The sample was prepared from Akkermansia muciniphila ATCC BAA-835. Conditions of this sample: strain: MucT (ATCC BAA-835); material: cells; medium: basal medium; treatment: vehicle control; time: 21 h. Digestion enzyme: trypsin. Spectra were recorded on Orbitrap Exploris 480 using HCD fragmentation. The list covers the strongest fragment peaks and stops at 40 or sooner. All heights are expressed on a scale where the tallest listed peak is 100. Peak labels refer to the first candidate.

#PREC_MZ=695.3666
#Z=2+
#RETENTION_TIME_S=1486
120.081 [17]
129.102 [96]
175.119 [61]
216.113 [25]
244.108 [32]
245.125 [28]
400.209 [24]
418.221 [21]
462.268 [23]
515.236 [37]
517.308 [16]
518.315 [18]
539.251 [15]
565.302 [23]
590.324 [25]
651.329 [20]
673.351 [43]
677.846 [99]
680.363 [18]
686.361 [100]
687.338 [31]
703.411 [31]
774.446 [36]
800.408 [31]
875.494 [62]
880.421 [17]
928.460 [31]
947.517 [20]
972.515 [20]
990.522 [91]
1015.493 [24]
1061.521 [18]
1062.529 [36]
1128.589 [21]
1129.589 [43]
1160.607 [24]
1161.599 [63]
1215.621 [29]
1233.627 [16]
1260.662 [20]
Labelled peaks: 175.12 is y1 +R; 462.27 is y4 +SLS; 590.32 is y5 +Q; 703.41 is y6 +I; 774.45 is y7 +A; 875.49 is y8 +T; 990.52 is y9 +D; 244.11 is b2 +GW; 400.21 is b3 +R; 515.24 is b4 +D; 800.41 is b7 +TAI; 928.46 is b8 +Q; 1015.49 is b9 +S; 1128.59 is b10 +L; 1215.62 is b11 +S; 245.13 is y2-NH3; 972.52 is y9-H2O; 1129.59 is y10-NH3; 565.30 is y10-NH3^2; 216.11 is a2; 686.36 is parent-H2O^2
Shortlist:
#1 GWRDTAIQSLSR [very high]
Modified residues: none
Chemical formula: C59H96N20O19
Precursor mass error: +1.9 ppm
Cleavages seen: 10 of 11
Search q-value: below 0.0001
From protein: Sel1 domain protein repeat-containing protein (Amuc_2163, B2UPU2)
Precursor neutral mass: 1388.719 Da